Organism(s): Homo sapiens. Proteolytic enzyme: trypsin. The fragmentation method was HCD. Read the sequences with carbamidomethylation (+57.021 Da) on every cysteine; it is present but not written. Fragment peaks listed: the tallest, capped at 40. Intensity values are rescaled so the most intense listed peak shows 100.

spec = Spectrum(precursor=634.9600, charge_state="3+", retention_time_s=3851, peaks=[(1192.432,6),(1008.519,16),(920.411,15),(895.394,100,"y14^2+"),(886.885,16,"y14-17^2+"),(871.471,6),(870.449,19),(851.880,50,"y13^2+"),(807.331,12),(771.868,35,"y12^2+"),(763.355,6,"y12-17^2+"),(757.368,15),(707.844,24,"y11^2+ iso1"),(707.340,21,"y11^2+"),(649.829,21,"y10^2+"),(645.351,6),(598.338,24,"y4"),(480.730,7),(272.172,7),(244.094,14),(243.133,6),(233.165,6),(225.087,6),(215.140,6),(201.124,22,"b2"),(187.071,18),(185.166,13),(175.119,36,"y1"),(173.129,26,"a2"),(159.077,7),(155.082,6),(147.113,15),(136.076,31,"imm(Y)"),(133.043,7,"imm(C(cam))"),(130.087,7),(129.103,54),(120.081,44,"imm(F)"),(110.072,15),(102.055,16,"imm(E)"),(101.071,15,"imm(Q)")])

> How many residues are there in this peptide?
It has 15 residues.

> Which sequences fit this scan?
ISCEDEQARTDYFIR
Chance of being right: 0.99

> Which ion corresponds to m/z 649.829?
The signal at m/z 649.829 corresponds to y10^2+, namely the last 10 residues (EQARTDYFIR), charge 2+.

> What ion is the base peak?
Assignment for m/z 895.394: y14^2+, i.e. the last 14 residues (SCEDEQARTDYFIR), charge 2+.

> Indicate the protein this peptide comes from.
Tyrosine-protein phosphatase non-receptor type 12 (PTPN12, Q05209), residues 162 to 176.